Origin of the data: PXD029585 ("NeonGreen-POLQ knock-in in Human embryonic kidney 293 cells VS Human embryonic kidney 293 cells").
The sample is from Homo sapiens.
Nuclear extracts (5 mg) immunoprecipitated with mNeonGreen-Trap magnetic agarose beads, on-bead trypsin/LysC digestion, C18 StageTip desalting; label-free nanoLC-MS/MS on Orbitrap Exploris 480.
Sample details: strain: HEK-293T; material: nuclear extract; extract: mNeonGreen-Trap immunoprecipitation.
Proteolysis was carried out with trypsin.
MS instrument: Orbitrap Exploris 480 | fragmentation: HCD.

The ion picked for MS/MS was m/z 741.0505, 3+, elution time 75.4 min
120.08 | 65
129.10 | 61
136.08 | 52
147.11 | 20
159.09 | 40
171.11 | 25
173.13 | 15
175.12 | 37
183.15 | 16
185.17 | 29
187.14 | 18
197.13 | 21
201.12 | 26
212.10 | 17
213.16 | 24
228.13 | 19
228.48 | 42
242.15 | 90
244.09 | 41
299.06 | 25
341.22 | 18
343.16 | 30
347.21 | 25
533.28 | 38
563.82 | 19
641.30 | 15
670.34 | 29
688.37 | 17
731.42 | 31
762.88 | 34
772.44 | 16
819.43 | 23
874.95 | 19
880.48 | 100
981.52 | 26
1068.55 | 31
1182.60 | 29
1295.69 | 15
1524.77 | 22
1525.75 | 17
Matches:
- GAIVDQLGGDLNSTPLHWATR	very strong, 99%
Modifications: none
Chemical formula: C97H153N29O31
Precursor mass error: +0.4 ppm
Bonds covered: 13 of 20
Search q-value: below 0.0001
Protein match: Palmitoyltransferase ZDHHC17 (ZDHHC17, Q8IUH5)
Protein positions: 113-133
Protein's organism: Homo sapiens
Identified fragments: 159.09 immonium W | 171.11 internal LG | 175.12 y1 | 185.17 internal IV-CO | 213.16 internal IV | 228.13 internal LN | 242.15 b3 | 244.09 internal DQ | 341.22 b4 | 343.16 internal VDQ | 347.21 y3 | 533.28 y4 | 670.34 y5 | 762.88 y14^2+ | 819.43 y15^2+ | 874.95 y16-NH3^2+ | 880.48 y7 | 981.52 y8 | 1068.55 y9 | 1182.60 y10 | 1295.69 y11 | 1524.77 y14